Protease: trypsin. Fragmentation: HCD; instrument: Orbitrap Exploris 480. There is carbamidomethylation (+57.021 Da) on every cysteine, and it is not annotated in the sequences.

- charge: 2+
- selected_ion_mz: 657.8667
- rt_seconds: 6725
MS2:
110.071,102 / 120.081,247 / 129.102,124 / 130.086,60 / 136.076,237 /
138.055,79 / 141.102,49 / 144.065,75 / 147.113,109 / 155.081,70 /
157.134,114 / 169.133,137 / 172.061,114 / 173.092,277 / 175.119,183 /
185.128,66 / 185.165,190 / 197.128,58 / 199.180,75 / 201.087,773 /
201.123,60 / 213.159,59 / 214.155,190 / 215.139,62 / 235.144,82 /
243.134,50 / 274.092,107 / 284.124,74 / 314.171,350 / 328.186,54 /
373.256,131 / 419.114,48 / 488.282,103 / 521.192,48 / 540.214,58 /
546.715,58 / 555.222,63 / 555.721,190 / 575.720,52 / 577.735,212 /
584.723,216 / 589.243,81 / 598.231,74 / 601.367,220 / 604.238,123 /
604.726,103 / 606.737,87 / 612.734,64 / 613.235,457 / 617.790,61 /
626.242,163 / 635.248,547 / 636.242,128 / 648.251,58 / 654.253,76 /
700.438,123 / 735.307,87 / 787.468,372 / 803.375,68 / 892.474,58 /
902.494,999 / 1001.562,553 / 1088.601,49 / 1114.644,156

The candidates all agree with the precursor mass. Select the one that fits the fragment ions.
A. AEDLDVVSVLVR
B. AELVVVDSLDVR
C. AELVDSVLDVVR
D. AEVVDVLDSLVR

The answer is C. Matched b and y ions stand at 3 for A, 6 for B, 11 for C and 3 for D.

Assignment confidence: 99%
Matched peaks: 902.49 y8, 201.09 b2, 1001.56 y9, 787.47 y7, 314.17 b3, 173.09 a2, 601.37 y5, 185.17 int(LV-CO), 175.12 y1, 1114.64 y10, 373.26 y3, 700.44 y6, 488.28 y4, 215.14 int(EL-CO), 213.16 int(LV), 328.19 int(LVD), 243.13 int(EL)